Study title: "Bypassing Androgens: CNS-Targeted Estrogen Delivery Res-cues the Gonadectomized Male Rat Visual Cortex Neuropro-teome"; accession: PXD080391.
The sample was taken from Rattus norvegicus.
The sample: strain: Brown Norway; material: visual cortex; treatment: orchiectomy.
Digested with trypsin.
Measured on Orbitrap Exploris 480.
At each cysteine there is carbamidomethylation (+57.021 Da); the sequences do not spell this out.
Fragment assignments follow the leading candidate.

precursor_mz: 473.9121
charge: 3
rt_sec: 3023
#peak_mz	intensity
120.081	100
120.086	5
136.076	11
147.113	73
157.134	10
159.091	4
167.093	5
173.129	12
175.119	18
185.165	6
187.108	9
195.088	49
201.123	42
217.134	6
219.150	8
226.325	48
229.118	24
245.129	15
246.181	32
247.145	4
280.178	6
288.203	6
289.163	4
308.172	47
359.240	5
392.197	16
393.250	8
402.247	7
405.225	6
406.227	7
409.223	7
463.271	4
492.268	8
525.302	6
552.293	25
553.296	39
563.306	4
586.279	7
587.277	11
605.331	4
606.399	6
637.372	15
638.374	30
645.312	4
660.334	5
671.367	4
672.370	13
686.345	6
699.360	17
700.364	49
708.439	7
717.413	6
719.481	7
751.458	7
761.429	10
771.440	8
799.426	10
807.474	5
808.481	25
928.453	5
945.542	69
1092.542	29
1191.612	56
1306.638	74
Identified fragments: 120.081 imm. F, 175.119 y1, 201.123 a2, 229.118 b2, 289.163 y3, 402.247 y4, 645.312 y11-NH3^2, 660.334 y6, 928.453 y8-NH3, 1092.542 y9, 1191.612 y10, 1306.638 y11
Best hit: IDVFEREEIGGR (0.99)
Modified residues: none
Elemental formula: C61H98N18O21
Calculated mass: 1418.7154 Da
Precursor error: -0.6 ppm
Protein match: Prenylcysteine oxidase 1 (Pcyox1, Q99ML5)
Protein positions: 63-74
Taxon: Rattus norvegicus
Neutral mass: 1418.714 Da
Likely co-fragmented peptide: HGIPFFVK (2+, m/z 472.77): 147.113 y1, 195.088 b2, 246.181 y2, 308.172 b3, 393.250 y3, 405.225 b4, 552.293 b5, 637.372 y5, 699.360 b6, 807.474 y7